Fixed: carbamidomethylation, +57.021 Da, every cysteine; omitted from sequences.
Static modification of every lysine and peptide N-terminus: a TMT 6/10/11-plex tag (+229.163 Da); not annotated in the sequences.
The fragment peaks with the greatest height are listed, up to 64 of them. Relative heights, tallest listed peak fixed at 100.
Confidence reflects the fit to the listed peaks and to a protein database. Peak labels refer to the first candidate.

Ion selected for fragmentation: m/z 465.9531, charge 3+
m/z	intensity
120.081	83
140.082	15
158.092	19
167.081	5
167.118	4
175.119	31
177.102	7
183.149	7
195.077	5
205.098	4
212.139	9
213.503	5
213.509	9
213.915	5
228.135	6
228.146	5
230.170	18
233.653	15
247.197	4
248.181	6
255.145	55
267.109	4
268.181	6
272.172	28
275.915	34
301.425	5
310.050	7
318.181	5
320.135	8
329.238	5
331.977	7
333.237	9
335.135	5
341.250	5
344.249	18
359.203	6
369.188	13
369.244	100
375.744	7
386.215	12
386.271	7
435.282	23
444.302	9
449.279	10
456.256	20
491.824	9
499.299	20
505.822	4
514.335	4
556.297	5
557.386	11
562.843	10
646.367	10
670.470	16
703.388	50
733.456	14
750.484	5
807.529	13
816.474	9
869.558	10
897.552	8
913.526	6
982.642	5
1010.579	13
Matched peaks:
- y2-17, 255.145
- y1, 175.119
- y2, 272.172
- y4, 499.299
- y1-17, 158.092
- tag ion, 230.170
- y3-17, 369.188
- y3, 386.215
- b6, 897.552
Peptide call: LICPAILNPR (prob. 90%)
Modifications: only the fixed ones | Chemical formula: C60[13C]4H111N16[15N]O15S | Matched intensity: 23% | Cleavages seen: 4 of 9 | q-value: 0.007 | Protein: Ras GTPase-activating protein 1 (Rasa1, E9PYG6) | Residues: 895-904 | Measured neutral mass: 1394.837 Da | Order not fixed by the main ion series: L1-I6
Likely also present: TIIIHHEAIFPSPR (4+), giving y3 359.203, b2 444.302, y4 456.256, b3 557.386, b4 670.470, b5 807.529

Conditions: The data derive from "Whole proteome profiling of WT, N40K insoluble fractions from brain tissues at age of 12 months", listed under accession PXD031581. Source species: Mus musculus. Sample conditions: run type: fraction series; material: hippocampus; time: 12 months of age; extract: RIPA-insoluble fraction (8 M urea, 2% SDS); tmt mix: wild type and N40K transgenic; fraction: 25. Proteolysis: trypsin. MS/MS on Q Exactive HF, fragmentation by HCD.